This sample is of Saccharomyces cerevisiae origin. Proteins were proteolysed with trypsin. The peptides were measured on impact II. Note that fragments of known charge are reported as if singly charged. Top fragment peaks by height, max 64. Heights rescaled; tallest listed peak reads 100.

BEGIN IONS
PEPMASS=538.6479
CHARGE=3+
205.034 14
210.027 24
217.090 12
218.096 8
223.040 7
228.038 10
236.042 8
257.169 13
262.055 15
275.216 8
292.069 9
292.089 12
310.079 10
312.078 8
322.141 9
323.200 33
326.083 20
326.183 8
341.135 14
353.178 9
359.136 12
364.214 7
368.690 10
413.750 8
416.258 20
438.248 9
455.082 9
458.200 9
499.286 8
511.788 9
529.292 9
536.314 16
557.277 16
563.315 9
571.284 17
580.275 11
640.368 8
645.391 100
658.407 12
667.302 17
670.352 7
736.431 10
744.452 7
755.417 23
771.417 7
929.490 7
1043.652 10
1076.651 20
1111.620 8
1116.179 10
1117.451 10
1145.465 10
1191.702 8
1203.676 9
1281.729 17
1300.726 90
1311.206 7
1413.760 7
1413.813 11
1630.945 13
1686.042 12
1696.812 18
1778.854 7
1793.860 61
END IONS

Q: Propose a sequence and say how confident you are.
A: {"LSLPC[+57.0215]TVVVPTATKK": "99%"}

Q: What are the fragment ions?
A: 323.200 y6++; 359.136 internal PC[+57.0215]T; 413.750 y8-NH3++; 499.286 internal PTATK; 557.277 internal PC[+57.0215]TVV; 571.284 b5; 645.391 y6; 744.452 y7; 771.417 b7; 1043.652 y10; 1203.676 y11; 1300.726 y12; 1413.813 y13

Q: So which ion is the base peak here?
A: The signal at m/z 645.391 corresponds to y6, namely the last 6 residues (PTATKK), charge 1+.

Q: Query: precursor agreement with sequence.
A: Since the calculated m/z is 538.6480, the error works out to -0.2 ppm.

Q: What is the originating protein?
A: Catabolic L-serine/threonine dehydratase (CHA1, P25379), residues 81 to 95.

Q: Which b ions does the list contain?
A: b5 and b7.